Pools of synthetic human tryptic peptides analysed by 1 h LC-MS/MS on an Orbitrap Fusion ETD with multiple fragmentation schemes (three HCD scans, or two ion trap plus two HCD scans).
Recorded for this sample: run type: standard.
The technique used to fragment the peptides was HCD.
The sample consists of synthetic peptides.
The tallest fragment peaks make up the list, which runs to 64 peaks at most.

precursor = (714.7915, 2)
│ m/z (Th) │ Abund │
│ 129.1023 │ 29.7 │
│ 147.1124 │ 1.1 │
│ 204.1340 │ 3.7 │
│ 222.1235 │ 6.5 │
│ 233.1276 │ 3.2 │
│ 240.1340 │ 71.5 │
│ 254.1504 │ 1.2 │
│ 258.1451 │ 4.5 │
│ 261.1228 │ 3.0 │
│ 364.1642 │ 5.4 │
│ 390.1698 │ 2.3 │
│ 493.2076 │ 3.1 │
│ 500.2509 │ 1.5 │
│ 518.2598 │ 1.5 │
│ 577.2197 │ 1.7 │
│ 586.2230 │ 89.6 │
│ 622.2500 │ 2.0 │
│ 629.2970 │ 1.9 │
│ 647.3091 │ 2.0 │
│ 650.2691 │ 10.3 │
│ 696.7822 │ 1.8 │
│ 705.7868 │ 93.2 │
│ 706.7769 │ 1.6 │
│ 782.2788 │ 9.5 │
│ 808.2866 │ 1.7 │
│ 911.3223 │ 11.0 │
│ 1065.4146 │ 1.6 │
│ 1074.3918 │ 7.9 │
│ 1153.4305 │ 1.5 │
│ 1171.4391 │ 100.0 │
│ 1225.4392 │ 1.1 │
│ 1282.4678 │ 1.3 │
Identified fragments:
- 1171.44: y9
- 705.79: prec-18^2
- 586.22: y9^2
- 240.13: b2-18
- 129.10: y1-18
- 911.32: y7
- 650.27: y10^2
- 782.28: y6
- 1074.39: y8
- 364.16: y3
- 258.15: b2
- 204.13: y2
- 233.13: int. PY-28
- 493.21: y4
- 261.12: int. PY
- 647.31: b5
- 622.25: y5
- 629.30: b5-18
- 577.22: y9-18^2
- 1065.41: b8
- 1153.43: y9-18
- 500.25: b4-18
- 518.26: b4
- 1282.47: b10
- 147.11: y1
- 1225.44: b9
First choice: EKPYEC(+57.02)EEC(+57.02)GK (almost certain)
Mods: carbamidomethylation on C6 and carbamidomethylation on C9
Elemental formula: C58H89N15O23S2
Calculated monoisotopic mass: 1427.5697 Da
Error: -0.9 ppm
Intensity explained: 97%
Bonds covered: 10 of 10
Measured neutral mass: 1427.568 Da
Order not shown by the fragments: none